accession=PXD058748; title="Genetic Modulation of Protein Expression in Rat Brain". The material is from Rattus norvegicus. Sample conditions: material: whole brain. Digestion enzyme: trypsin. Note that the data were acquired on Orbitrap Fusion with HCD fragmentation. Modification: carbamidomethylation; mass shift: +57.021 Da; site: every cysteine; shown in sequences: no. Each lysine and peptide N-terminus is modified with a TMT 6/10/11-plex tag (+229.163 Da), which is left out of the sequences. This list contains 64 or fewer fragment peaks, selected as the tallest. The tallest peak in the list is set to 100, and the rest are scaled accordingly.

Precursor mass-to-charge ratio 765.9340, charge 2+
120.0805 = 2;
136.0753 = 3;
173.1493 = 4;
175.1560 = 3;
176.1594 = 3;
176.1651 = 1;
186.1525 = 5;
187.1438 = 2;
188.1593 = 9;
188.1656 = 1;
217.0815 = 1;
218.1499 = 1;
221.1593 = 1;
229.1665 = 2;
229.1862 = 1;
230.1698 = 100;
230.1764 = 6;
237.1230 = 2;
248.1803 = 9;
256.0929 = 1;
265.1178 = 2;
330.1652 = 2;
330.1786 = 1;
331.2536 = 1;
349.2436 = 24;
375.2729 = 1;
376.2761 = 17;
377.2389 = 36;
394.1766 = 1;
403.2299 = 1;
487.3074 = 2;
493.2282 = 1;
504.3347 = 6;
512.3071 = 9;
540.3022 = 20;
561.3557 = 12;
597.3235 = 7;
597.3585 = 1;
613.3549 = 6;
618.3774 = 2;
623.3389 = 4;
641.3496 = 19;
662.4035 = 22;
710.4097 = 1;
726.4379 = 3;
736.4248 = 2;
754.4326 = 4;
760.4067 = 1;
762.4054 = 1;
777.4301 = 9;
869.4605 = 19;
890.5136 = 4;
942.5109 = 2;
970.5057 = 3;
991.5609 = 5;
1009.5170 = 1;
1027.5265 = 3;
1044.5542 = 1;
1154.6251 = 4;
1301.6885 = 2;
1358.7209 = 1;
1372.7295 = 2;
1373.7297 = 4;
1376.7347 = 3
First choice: FYTIDTGQK 99%
Mods: only the fixed ones
Elemental formula: C65[13C]8H113N13[15N]2O20
Calculated monoisotopic mass: 1529.8495 Da
Matched intensity: 81%
Protein: Oxidation resistance protein 1 (Oxr1, A0A8I6A1T7)
Position in protein: 86-94
Organism: Rattus norvegicus
Peak identities: [(230.1698, "cleaved tag"), (377.2389, "b1"), (349.2436, "a1"), (662.4035, "y4"), (540.3022, "b2"), (869.4605, "b5"), (641.3496, "b3"), (376.2761, "y1"), (561.3557, "y3"), (512.3071, "a2"), (777.4301, "y5"), (613.3549, "a3"), (504.3347, "y2"), (991.5609, "y7"), (754.4326, "b4"), (623.3389, "b3-H2O"), (890.5136, "y6"), (1154.6251, "y8"), (726.4379, "a4"), (136.0753, "imm(Y)"), (1027.5265, "b7"), (970.5057, "b6"), (736.4248, "b4-H2O"), (120.0805, "imm(F)"), (330.1652, "int TID"), (265.1178, "int YT"), (487.3074, "y2-NH3"), (942.5109, "a6"), (237.1230, "int YT-CO"), (760.4067, "y5-NH3"), (217.0815, "int DT"), (493.2282, "int YTID"), (1009.5170, "b7-H2O")]